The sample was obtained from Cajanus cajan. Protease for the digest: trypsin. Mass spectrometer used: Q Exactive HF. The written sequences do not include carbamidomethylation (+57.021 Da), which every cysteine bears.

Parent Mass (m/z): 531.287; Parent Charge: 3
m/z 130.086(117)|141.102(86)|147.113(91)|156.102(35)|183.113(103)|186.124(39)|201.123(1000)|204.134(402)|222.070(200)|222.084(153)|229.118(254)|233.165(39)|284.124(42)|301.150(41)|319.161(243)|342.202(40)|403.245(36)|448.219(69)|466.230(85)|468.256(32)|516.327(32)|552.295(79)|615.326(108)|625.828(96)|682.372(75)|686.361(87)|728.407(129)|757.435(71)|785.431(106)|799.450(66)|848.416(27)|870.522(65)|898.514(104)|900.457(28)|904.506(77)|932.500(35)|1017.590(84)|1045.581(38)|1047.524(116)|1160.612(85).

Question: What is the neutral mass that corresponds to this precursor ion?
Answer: By the relation M = (m/z − 1.00728) × 3, M is 1590.839 Da.

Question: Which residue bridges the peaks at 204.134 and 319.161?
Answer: The difference is 115.027, which corresponds to asparagine (N) with deamidation, residue mass 115.027.

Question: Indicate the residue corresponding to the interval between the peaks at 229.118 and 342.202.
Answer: Observed difference: 113.084. Matching residue: leucine or isoleucine (L/I). Residue mass: 113.084.

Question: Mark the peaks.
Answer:
mz,ion
130.086,y1-NH3
147.113,y1
186.124,y2-H2O
201.123,a2
204.134,y2
229.118,b2
284.124,int. PDA
301.150,y3-H2O
319.161,y3
342.202,b3
403.245,int. FVR
448.219,y4-H2O
466.230,y4
468.256,int. VRPD
516.327,int. LFVR
552.295,y10++
625.828,y11++
682.372,y12++
848.416,y8

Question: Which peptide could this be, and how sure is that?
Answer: DLLFVRPDAVFN[Deamidated]GK
Conf.: 0.99

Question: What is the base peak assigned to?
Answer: m/z 201.123 is assigned as a2, that is, the first 2 residues (DL), charge 1+, minus CO.

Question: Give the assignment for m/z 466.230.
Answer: What appears at m/z 466.230 is y4, namely the last 4 residues (FNGK), charge 1+.